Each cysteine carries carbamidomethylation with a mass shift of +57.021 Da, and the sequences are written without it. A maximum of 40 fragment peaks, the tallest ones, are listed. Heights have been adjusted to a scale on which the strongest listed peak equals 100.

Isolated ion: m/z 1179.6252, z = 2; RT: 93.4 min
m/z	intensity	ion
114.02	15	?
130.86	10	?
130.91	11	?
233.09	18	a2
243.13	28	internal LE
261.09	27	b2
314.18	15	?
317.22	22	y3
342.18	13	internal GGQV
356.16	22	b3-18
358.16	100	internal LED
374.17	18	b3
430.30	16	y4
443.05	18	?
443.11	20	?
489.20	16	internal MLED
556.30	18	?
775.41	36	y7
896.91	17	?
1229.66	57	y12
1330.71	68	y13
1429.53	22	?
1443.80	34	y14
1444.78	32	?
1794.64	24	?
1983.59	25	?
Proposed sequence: EMLEDIAILTGGQVISEELGLK
Reliability: highly likely, 90%
Monoisotopic mass: 2357.2400 Da
Error: -1.8 ppm
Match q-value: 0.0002
Protein: Chaperonin GroEL (groEL, A0AA87TFM2)
Residues: 286-307
Neutral mass: 2357.236 Da
Residues the ladder does not order: E1-M2, E4-I8, G11-I15, S16-E18, G20-K22

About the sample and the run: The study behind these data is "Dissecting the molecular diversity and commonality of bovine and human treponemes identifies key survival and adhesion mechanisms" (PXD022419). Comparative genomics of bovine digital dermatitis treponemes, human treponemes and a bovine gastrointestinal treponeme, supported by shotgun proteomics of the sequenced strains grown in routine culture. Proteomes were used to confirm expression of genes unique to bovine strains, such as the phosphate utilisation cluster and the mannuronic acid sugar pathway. Experimental condition: material: cell pellet. enzyme=trypsin. What were the spectra measured on? Q Exactive.